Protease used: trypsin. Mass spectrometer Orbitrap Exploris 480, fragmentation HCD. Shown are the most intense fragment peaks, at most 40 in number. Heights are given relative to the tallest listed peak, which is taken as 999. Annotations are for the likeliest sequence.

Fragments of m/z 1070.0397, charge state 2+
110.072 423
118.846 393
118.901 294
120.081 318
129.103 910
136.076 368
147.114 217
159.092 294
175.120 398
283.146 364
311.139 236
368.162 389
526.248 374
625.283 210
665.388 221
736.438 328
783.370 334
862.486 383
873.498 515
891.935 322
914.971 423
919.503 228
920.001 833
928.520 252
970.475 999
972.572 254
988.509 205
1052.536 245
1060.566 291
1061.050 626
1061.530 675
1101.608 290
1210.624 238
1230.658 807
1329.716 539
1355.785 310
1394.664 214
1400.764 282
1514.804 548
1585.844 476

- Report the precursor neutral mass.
  2138.065 Da, the result of (m/z minus 1.00728) times 2.

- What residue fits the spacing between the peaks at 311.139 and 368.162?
  The residue matching the gap of 57.023 is glycine (G), residue mass 57.021.

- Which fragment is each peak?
  147.114 [y1] | 736.438 [y6] | 873.498 [y7] | 972.572 [y8] | 1101.608 [y9] | 1230.658 [y10] | 1329.716 [y11] | 1400.764 [y12] | 1514.804 [y13] | 1585.844 [y14] | 914.971 [y16^2+] | 988.509 [y17^2+] | 311.139 [b2] | 368.162 [b3] | 625.283 [b5] | 129.103 [y1-H2O] | 283.146 [a2] | 1061.050 [parent-H2O^2+] | 1061.530 [parent-NH3^2+] | 110.072 [imm(H)] | 120.081 [imm(F)] | 136.076 [imm(Y)] | 159.092 [imm(W)]

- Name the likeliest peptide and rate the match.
  YFGWANAVEEVHANLYKK
Certainty: high
Alternatives: n/a